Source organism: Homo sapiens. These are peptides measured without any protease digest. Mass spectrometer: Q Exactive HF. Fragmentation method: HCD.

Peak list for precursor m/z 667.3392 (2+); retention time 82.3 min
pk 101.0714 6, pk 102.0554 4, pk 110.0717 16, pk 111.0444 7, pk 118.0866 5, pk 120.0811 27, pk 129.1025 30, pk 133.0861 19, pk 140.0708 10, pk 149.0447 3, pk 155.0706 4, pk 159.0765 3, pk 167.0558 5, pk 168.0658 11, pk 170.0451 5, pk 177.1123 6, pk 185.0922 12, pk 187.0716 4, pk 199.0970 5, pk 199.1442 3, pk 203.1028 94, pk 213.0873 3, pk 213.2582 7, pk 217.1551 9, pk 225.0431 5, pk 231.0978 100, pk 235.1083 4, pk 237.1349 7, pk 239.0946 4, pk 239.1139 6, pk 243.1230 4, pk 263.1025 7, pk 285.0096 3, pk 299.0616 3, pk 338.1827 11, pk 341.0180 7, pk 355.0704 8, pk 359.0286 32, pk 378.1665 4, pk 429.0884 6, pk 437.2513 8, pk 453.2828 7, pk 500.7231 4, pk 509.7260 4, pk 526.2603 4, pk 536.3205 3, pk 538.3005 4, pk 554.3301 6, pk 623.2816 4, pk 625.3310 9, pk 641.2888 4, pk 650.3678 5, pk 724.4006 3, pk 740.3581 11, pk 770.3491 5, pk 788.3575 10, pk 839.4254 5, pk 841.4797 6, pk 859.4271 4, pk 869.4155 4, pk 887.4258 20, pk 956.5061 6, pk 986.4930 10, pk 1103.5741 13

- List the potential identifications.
  TEFDSTVTHVVV
Certainty: 99%

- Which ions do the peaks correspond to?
  y(1) +V: 118.0866
y(2) +V: 217.1551
y(4) +HV: 453.2828
y(5) +T: 554.3301
y(8) +STV: 841.4797
y(9) +D: 956.5061
y(10) +F: 1103.5741
b(2) +TE: 231.0978
b(3) +F: 378.1665
b(9)(2+): 509.7260
y(2)-18: 199.1442
y(5)-18: 536.3205
b(2)-18: 213.0873
b(9)-18(2+): 500.7231
a(2): 203.1028
int(FD-28): 235.1083
int(HV): 237.1349
int(TH): 239.1139
int(FD): 263.1025
int(VTH): 338.1827
int(VTHV): 437.2513
immonium E: 102.0554
immonium H: 110.0717
immonium F: 120.0811

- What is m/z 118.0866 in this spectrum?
  m/z 118.0866 = y(1); the last residue (V), charge 1+.

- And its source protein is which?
  BRCA1-associated RING domain protein 1 (BARD1, Q99728), residues 598 to 609.